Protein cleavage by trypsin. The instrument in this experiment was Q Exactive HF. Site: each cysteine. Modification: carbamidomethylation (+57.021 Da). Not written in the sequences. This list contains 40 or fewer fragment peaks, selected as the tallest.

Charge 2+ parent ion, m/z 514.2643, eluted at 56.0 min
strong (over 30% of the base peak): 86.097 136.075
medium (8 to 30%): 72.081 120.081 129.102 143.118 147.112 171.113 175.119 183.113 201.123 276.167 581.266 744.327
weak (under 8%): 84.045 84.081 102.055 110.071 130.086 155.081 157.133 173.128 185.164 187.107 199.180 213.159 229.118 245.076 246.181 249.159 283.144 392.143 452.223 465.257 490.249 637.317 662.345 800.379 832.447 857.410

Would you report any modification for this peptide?
Nope.

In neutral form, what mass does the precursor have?
1026.514 Da [(m/z − 1.00728) × 2].

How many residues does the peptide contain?
Residues: 8.

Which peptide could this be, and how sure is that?
* GLIYENYR 0.99

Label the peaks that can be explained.
175.12	y(1) +R
452.22	y(3) +NY
581.27	y(4) +E
744.33	y(5) +Y
857.41	y(6) +I
171.11	b(2) +GL
143.12	a(2)
84.05	imm(E-H2O)
86.10	imm(L/I)
102.06	imm(E)
136.08	imm(Y)

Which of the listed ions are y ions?
y1, y3, y4, y5 and y6.

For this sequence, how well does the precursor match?
Referenced to the computed m/z of 514.2640, the error is +0.6 ppm.

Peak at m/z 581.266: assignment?
Peak at m/z 581.266, assigned y(4): the last 4 residues (ENYR), charge 1+.

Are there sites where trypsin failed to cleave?
No missed sites.